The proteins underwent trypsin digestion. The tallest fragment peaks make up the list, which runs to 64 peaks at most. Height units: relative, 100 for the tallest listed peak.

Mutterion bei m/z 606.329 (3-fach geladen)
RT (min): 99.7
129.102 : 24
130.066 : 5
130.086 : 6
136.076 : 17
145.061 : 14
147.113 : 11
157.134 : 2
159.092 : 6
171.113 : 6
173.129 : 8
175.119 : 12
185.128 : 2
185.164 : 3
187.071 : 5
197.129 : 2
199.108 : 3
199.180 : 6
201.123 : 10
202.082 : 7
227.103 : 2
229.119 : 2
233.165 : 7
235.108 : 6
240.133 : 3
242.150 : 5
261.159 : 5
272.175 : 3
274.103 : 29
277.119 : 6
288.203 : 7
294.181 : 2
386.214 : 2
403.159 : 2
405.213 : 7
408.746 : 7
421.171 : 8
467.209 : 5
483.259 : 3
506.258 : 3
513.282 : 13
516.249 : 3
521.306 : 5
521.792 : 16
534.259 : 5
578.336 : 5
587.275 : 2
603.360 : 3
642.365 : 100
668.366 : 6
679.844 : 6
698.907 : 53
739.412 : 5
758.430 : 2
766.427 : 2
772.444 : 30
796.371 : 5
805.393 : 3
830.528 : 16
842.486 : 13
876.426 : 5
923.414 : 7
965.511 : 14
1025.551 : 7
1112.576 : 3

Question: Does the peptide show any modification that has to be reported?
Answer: None.

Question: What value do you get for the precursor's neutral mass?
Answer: (m/z − 1.00728) × 3 = 1815.965 Da.

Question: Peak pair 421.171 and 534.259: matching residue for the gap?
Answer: Measured gap 113.088 versus residue mass 113.084: a match to leucine or isoleucine (L/I).

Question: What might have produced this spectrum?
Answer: SGEFLAGLPEGRPLFAR
P(correct): 99%

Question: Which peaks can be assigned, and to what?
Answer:
145.06: b2+
157.13: int LA-CO
171.11: int GL
175.12: y1+
185.13: int LA
187.07: int GE
199.11: int PE-CO
227.10: int PE
233.17: int FL-CO
242.15: int LAG
261.16: int FL
274.10: b3+
277.12: int EF
403.16: b4-H2O+
408.75: y7++
421.17: b4+
506.26: a5+
513.28: y9-NH3++
516.25: b5-H2O+
521.79: y9++
534.26: b5+
578.34: y10++
587.28: b6-H2O+
603.36: y5+
642.37: y12++
698.91: y13++
772.44: y14++
1025.55: y9-NH3+

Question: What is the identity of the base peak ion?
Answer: At m/z 642.365: y12++, corresponding to the last 12 residues (AGLPEGRPLFAR), charge 2+.

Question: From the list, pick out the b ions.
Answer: b2, b3, b4 and b5.

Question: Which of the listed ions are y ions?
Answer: y1, y5, y7, y9, y10, y12, y13 and y14.